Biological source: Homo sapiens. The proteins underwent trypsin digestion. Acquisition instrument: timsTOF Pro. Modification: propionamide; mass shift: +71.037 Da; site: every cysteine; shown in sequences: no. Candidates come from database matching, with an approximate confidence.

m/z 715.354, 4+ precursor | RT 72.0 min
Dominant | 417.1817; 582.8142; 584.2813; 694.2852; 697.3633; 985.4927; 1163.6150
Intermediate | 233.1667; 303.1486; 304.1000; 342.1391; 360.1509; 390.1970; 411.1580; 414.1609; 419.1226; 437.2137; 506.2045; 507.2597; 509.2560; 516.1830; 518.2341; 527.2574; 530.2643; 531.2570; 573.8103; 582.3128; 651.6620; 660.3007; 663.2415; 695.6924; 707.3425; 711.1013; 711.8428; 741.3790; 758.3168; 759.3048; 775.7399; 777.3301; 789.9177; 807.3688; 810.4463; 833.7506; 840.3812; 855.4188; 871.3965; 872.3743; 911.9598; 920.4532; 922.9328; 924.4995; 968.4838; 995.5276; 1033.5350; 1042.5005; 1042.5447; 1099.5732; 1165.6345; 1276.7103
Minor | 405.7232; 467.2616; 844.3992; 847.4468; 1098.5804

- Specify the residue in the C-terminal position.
  Lysine, i.e. K.

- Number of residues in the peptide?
  It contains 25 residues.

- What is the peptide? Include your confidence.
  GSNTCELIFEDCKIPAANILGHENK [99%]

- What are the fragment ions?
  int(CK) = 303.1486; b_4-18 = 342.1391; b_4 = 360.1509; y_3 = 390.1970; y_7(2+) = 405.7232; int(CEL) = 417.1817; int(EDC) = 419.1226; int(LGHE) = 437.2137; int(PAANI) = 467.2616; b_5-18 = 516.1830; y_4 = 527.2574; int(CELI) = 530.2643; int(DCKI) = 531.2570; y_11(2+) = 582.3128; y_11(2+) 13C = 582.8142; y_5 = 584.2813; b_6 = 663.2415; y_6 = 697.3633; parent-17(4+) = 711.1013; b_7-18 = 758.3168; b_7-17 = 759.3048; y_20(3+) = 775.7399; y_14(2+) = 789.9177; y_7 = 810.4463; y_21(3+) = 833.7506; y_15(2+) = 847.4468; b_8-18 = 871.3965; b_8-17 = 872.3743; y_16(2+) = 911.9598; y_8 = 924.4995; y_17(2+) = 985.4927; y_9 = 995.5276; y_18-17(2+) = 1033.5350; y_19(2+) = 1098.5804; y_11 = 1163.6150; y_12 = 1276.7103

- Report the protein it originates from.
  Isovaleryl-CoA dehydrogenase, mitochondrial (IVD, P26440), residues 250 to 274.